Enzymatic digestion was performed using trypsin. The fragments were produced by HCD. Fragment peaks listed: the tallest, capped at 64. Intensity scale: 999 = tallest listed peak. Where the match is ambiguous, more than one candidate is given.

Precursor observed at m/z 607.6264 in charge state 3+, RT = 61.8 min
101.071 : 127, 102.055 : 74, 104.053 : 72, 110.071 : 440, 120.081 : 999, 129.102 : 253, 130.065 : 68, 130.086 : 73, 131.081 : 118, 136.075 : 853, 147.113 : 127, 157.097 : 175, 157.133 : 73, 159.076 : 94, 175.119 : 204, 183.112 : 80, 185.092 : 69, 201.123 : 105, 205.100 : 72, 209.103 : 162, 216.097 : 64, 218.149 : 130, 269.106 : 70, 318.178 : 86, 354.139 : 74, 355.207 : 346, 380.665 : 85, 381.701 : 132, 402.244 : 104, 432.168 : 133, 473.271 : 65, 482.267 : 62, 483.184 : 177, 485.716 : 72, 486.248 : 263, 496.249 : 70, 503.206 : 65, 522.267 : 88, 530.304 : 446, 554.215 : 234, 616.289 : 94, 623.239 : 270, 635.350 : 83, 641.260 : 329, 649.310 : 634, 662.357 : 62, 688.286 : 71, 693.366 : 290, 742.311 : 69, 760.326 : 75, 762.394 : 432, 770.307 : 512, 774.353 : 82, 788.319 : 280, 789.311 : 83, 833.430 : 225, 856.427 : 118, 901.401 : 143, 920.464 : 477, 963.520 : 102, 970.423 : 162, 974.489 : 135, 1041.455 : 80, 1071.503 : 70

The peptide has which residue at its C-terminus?
K, lysine.

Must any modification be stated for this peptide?
No modifications to list.

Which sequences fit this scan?
1. DTHEASFLSALYMHAK [almost certain]

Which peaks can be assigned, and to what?
* 147.11 = y1
* 218.15 = y2
* 355.21 = y3
* 486.25 = y4
* 649.31 = y5
* 762.39 = y6
* 381.70 = y6²⁺
* 833.43 = y7
* 920.46 = y8
* 354.14 = b3
* 483.18 = b4
* 554.22 = b5
* 788.32 = b7
* 901.40 = b8
* 129.10 = y1-H2O
* 130.09 = y1-NH3
* 201.12 = y2-NH3
* 623.24 = b6-H2O
* 770.31 = b7-H2O
* 970.42 = b9-H2O
* 485.72 = b9-H2O²⁺
* 1041.46 = b10-H2O
* 760.33 = a7
* 131.08 = int. AS-CO
* 159.08 = int. AS
* 209.10 = int. HA
* 269.11 = int. MH
* 432.17 = int. YMH
* 503.21 = int. YMHA
* 102.06 = Imm-E
* 104.05 = Imm-M
* 110.07 = Imm-H
* 120.08 = Imm-F
* 136.08 = Imm-Y
Likely co-fragmented peptide: PSLSHLLSQYYGAGVAR/3 at m/z 606.99, with y1 175.12, b2 185.09, y4 402.24, b5 522.27, y6 530.30, b6 635.35, y7 693.37, y8 856.43, b9 963.52